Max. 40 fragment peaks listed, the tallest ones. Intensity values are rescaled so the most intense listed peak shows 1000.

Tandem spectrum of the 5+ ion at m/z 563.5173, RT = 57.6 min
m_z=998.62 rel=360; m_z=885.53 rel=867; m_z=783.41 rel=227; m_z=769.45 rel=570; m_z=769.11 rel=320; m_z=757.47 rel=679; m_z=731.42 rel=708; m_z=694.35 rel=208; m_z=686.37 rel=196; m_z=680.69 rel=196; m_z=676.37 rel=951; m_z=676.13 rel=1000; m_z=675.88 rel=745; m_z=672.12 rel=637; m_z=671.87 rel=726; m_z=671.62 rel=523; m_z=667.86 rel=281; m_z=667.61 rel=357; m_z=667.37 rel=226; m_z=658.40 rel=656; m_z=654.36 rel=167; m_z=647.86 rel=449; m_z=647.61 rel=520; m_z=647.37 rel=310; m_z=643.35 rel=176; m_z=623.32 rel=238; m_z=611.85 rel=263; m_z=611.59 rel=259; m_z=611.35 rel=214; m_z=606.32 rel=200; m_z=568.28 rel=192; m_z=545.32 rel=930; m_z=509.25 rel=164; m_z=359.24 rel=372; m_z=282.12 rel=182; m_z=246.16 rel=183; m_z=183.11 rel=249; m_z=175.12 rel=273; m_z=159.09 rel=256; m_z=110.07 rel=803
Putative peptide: LNGSHLGSLRDLGTSLGHLQVLWLAR
How sure: 90%
Mods: none; Elemental formula: C125H205N39O35; Intensity explained: 45%; Source protein: Leucine-rich repeat-containing protein 56 (LRRC56, Q8IYG6); Taxon: Homo sapiens; Precursor neutral mass: 2812.550 Da; Residues whose order the peaks leave open: L1-H5, G7-H18
Ion assignments:
m_z=998.62 rel=360 annotation=y8; m_z=885.53 rel=867 annotation=y7; m_z=783.41 rel=227 annotation=?; m_z=769.45 rel=570 annotation=y21+++ 13C; m_z=769.11 rel=320 annotation=y21+++; m_z=757.47 rel=679 annotation=y6; m_z=731.42 rel=708 annotation=y20+++; m_z=694.35 rel=208 annotation=?; m_z=686.37 rel=196 annotation=b20+++; m_z=680.69 rel=196 annotation=?; m_z=676.37 rel=951 annotation=?; m_z=676.13 rel=1000 annotation=?; m_z=675.88 rel=745 annotation=?; m_z=672.12 rel=637 annotation=?; m_z=671.87 rel=726 annotation=?; m_z=671.62 rel=523 annotation=?; m_z=667.86 rel=281 annotation=?; m_z=667.61 rel=357 annotation=?; m_z=667.37 rel=226 annotation=?; m_z=658.40 rel=656 annotation=y5; m_z=654.36 rel=167 annotation=?; m_z=647.86 rel=449 annotation=?; m_z=647.61 rel=520 annotation=?; m_z=647.37 rel=310 annotation=?; m_z=643.35 rel=176 annotation=?; m_z=623.32 rel=238 annotation=?; m_z=611.85 rel=263 annotation=?; m_z=611.59 rel=259 annotation=?; m_z=611.35 rel=214 annotation=?; m_z=606.32 rel=200 annotation=?; m_z=568.28 rel=192 annotation=?; m_z=545.32 rel=930 annotation=y4; m_z=509.25 rel=164 annotation=b5; m_z=359.24 rel=372 annotation=y3; m_z=282.12 rel=182 annotation=int GSH; m_z=246.16 rel=183 annotation=y2; m_z=183.11 rel=249 annotation=?; m_z=175.12 rel=273 annotation=y1; m_z=159.09 rel=256 annotation=immonium W; m_z=110.07 rel=803 annotation=immonium H

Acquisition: Source species: Homo sapiens. The digest was prepared with trypsin. Frag. method: HCD.